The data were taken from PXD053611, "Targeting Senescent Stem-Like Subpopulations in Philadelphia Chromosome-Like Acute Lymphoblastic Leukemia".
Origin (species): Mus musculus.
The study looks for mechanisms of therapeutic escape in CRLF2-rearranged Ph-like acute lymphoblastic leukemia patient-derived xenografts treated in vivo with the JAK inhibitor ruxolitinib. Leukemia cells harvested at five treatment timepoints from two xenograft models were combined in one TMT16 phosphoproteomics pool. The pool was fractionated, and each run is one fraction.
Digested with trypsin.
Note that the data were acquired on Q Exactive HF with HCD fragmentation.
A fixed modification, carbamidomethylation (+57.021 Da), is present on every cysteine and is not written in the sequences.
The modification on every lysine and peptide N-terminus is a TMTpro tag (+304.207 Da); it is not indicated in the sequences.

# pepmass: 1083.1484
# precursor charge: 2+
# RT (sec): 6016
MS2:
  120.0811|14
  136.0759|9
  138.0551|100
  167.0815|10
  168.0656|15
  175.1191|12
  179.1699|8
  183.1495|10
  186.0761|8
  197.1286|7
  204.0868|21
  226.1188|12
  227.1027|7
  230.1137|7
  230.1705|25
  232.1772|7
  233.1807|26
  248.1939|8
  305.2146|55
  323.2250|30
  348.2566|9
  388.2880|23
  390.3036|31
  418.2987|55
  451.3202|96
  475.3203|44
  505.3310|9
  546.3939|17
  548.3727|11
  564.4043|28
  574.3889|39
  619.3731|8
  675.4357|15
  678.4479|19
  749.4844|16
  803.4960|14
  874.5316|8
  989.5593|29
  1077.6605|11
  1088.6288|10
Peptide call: LGVTQADVGSALANLK
Confidence: confident
Modified residues: only the fixed ones
Theoretical neutral mass: 2164.2713 Da
Precursor mass error: +5.1 ppm
Bonds covered: 12 of 15
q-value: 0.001
Observed mass: 2164.282 Da
Peak annotations: 230.1137 int. TQ, 305.2146 whole tag, 390.3036 a1, 418.2987 b1, 451.3202 y1, 475.3203 b2, 546.3939 a3, 564.4043 y2, 574.3889 b3, 675.4357 b4, 678.4479 y3, 749.4844 y4, 803.4960 b5, 874.5316 b6, 989.5593 b7, 1077.6605 y8, 1088.6288 b8